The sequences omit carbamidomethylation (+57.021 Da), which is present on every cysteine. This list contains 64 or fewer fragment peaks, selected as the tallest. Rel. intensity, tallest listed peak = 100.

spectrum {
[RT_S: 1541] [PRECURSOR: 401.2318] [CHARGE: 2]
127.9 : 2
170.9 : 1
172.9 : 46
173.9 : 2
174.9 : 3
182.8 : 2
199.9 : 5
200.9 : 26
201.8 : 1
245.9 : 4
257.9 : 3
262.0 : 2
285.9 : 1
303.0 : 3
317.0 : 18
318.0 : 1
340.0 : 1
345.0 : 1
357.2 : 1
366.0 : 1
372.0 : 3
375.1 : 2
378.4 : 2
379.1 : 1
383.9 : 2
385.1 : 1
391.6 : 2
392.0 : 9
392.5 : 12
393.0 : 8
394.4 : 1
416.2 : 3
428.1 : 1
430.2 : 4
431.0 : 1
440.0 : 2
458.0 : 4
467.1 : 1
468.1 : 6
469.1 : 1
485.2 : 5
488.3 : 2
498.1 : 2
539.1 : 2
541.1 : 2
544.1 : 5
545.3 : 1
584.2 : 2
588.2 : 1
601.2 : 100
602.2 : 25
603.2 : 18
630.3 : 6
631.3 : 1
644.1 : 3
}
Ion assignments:
| m/z | ion |
|---|---|
| 174.9 | y1 +R |
| 245.9 | y2 +A |
| 317.0 | y3 +A |
| 430.2 | y4 +L |
| 544.1 | y5 +N |
| 601.2 | y6 +G |
| 200.9 | b2 +SI |
| 257.9 | b3 +G |
| 372.0 | b4 +N |
| 485.2 | b5 +L |
| 468.1 | b5-NH3 |
| 172.9 | a2 |
| 392.0 | precursor-H2O^2+ |
| 431.0 | y4 isotope |
| 469.1 | b5-NH3 isotope |
| 545.3 | y5 isotope |
| 602.2 | y6 isotope |
First choice: SIGNLAAR
Confidence: 99%
Modifications: none | Molecular formula: C33H60N12O11 | Theoretical neutral mass: 800.4505 Da | Precursor mass error: -1.7 ppm | Explained intensity: 70% | Backbone bonds with an ion: 6 of 7

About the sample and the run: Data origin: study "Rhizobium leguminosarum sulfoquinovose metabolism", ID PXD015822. The sample analysed here came from Rhizobium cf. leguminosarum. Recorded for this sample: material: whole cell lysate; treatment: sulfoquinovose. Proteins were digested with trypsin. The measurements used LTQ Orbitrap Elite as the mass spectrometer and CID for fragmentation. Fragment tolerance: 0.5 m/z.